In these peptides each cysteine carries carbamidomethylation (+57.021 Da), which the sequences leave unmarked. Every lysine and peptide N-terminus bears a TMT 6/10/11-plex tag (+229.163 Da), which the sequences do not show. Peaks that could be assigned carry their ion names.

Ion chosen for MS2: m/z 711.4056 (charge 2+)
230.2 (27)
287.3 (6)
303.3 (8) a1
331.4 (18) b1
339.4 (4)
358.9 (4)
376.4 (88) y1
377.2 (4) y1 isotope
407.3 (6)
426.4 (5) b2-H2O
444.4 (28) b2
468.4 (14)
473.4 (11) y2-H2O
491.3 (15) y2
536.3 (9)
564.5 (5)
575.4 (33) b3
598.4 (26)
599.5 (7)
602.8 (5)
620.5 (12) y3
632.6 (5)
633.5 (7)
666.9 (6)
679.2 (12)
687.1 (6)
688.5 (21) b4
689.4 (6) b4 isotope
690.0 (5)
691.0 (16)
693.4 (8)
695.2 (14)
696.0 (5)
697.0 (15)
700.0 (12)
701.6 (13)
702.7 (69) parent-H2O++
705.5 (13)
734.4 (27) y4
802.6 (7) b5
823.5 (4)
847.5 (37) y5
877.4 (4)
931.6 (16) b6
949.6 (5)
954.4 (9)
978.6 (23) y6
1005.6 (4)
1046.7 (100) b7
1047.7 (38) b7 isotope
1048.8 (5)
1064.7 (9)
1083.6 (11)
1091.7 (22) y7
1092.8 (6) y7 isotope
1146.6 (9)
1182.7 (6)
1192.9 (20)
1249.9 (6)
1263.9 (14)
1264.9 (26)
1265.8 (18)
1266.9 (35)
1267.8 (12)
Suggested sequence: TLMLNEDK
How sure: 99%
Modifications: only the fixed ones
Theoretical neutral mass: 1420.8001 Da
Precursor mass error: -2.5 ppm
Intensity explained: 57%
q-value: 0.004
Protein: Sarcalumenin (Srl, Q7TQ48)
Protein positions: 40-47
Taxon: Mus musculus

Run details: Sample species: Mus musculus. Sample details: strain: Diversity Outbred; material: heart; mixed in run: 10 mice of ages 6, 12 and 18 months, both sexes. The sample was digested using trypsin. Mass spectrometer: Orbitrap Fusion. Fragmentation method: CID. Fragment tolerance: 0.5 m/z.